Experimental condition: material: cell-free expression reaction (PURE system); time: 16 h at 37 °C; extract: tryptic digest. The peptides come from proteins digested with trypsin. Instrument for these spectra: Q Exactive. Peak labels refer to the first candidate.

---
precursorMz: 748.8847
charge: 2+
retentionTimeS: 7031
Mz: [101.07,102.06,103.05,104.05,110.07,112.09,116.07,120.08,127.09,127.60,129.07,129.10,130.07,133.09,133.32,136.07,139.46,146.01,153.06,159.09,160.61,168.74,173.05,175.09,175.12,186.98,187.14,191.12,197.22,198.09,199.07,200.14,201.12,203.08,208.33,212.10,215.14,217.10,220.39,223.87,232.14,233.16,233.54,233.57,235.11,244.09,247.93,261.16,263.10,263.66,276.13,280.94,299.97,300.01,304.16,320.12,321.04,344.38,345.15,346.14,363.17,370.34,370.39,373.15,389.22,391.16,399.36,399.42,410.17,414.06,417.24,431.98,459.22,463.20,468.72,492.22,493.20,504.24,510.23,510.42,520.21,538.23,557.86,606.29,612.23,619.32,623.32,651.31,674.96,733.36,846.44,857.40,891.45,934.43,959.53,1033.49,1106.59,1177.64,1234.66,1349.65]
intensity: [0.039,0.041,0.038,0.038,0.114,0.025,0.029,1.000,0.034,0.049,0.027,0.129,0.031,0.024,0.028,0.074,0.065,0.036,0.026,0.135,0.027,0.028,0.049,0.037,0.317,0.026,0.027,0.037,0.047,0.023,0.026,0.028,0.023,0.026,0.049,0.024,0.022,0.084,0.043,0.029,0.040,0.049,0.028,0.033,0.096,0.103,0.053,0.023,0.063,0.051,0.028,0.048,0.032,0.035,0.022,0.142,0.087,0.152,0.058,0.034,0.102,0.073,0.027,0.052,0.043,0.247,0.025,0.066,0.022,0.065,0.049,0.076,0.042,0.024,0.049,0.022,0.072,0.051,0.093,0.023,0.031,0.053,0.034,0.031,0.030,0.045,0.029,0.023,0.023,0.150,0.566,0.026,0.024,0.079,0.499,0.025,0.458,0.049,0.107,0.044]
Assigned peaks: 175.12 y1; 304.16 y2; 417.24 y3; 619.32 y4; 733.36 y5; 846.44 y6; 959.53 y7; 1106.59 y8; 1177.64 y9; 1234.66 y10; 263.10 b2; 320.12 b3; 391.16 b4; 538.23 b5; 651.31 b6; 373.15 b4-H2O; 520.21 b5-H2O; 235.11 a2; 363.17 a4; 510.23 a5; 623.32 a6; 101.07 internal-GA-CO; 129.07 internal-GA; 173.05 internal-DG; 233.16 internal-FI-CO; 244.09 internal-DGA; 261.16 internal-FI; 276.13 internal-GAF; 389.22 internal-GAFI; 102.06 immonium E; 112.09 immonium R-NH3; 120.08 immonium F; 159.09 immonium W
Suggested sequence: FDGAFIINW[Oxidation]LER
Est. probability: 90%
Alternative assignments: none found
PTMs: oxidation on W9
Calculated mass: 1495.7460 Da
Mass error: +5.9 ppm
Explained intensity: 62%
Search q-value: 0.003
From protein: DNA polymerase (2, P03680)
Location: 65-76
Order not shown by the fragments: F1-D2